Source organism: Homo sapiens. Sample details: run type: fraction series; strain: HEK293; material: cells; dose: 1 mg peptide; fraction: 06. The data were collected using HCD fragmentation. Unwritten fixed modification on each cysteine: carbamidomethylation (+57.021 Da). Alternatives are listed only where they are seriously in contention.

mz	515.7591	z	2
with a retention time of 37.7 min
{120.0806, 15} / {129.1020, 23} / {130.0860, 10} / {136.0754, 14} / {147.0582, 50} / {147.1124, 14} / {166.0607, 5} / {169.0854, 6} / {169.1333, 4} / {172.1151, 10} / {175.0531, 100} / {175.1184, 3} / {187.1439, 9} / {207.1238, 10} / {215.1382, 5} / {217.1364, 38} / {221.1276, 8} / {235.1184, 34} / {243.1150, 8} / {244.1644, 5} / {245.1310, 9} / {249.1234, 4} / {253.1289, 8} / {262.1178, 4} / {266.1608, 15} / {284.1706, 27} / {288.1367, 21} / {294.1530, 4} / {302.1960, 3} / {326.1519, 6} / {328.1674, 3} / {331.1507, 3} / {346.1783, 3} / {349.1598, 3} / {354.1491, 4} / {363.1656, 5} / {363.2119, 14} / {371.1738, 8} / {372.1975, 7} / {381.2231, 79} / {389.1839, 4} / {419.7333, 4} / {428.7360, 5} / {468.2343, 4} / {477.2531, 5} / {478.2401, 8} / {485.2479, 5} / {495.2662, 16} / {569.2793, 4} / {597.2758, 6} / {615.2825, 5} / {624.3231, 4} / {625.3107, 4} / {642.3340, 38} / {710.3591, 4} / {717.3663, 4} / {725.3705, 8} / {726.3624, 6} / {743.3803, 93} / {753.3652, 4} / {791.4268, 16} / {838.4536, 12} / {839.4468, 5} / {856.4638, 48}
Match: (+43.01)-MLTFNPHK
How sure: 99%
Runners-up: -
Modified residues: carbamylation on the N-terminus
Formula: C46H71N13O12S
Precursor error: -2.8 ppm
Share of listed intensity explained: 78%
Bond coverage: 7 of 7
Measured neutral mass: 1029.504 Da
Marked peaks: 120.08 -> imm. F; 129.10 -> y_1-H2O; 130.09 -> y_1-NH3; 147.06 -> a_1; 147.11 -> y_1; 175.05 -> b_1; 187.14 -> LT-CO internal; 207.12 -> PH-CO internal; 215.14 -> LT internal; 221.13 -> TF-CO internal; 235.12 -> PH internal; 249.12 -> TF internal; 262.12 -> FN internal; 266.16 -> y_2-H2O; 284.17 -> y_2; 288.14 -> b_2; 349.16 -> NPH internal; 363.17 -> TFN internal; 363.21 -> y_3-H2O; 371.17 -> b_3-H2O; 372.20 -> y_6^2+; 381.22 -> y_3; 389.18 -> b_3; 419.73 -> y_7-H2O^2+; 428.74 -> y_7^2+; 477.25 -> y_4-H2O; 478.24 -> y_4-NH3; 495.27 -> y_4; 625.31 -> y_5-NH3; 642.33 -> y_5; 725.37 -> y_6-H2O; 743.38 -> y_6; 838.45 -> y_7-H2O; 856.46 -> y_7